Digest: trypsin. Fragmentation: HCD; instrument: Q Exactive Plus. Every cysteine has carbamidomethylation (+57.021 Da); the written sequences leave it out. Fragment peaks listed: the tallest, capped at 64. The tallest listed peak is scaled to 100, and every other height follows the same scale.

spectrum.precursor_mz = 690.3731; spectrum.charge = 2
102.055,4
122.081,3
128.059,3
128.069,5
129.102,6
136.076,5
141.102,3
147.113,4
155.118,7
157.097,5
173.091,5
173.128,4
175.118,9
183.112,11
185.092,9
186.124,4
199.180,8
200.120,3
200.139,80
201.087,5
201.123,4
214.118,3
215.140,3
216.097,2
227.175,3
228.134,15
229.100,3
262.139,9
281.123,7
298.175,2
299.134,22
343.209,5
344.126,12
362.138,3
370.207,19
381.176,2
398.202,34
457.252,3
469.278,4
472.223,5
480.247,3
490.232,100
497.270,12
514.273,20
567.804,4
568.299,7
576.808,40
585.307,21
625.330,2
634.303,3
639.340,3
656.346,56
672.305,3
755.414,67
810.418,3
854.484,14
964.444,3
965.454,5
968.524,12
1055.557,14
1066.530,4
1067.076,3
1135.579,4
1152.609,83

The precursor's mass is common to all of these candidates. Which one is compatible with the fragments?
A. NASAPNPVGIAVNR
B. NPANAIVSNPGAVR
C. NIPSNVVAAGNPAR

Final answer: C, NIPSNVVAAGNPAR. Ion matches (b and y): 1 for A, 1 for B and 14 for C.

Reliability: very high, 99%
Labelled peaks: internal-PS-CO at 157.097; y1 at 175.118; internal-PS at 185.092; internal-NV-CO at 186.124; a2 at 200.139; internal-NV at 214.118; b2 at 228.134; internal-PSN-H2O at 281.123; internal-IPS at 298.175; internal-PSN at 299.134; y3 at 343.209; internal-PSNV at 398.202; y4 at 457.252; internal-PSNVV at 497.270; y5 at 514.273; y12-H2O++ at 567.804; y12-NH3++ at 568.299; y12++ at 576.808; y6 at 585.307; b6 at 625.330; y7 at 656.346; y8 at 755.414; y9 at 854.484; y10 at 968.524; y11 at 1055.557; y12-NH3 at 1135.579; y12 at 1152.609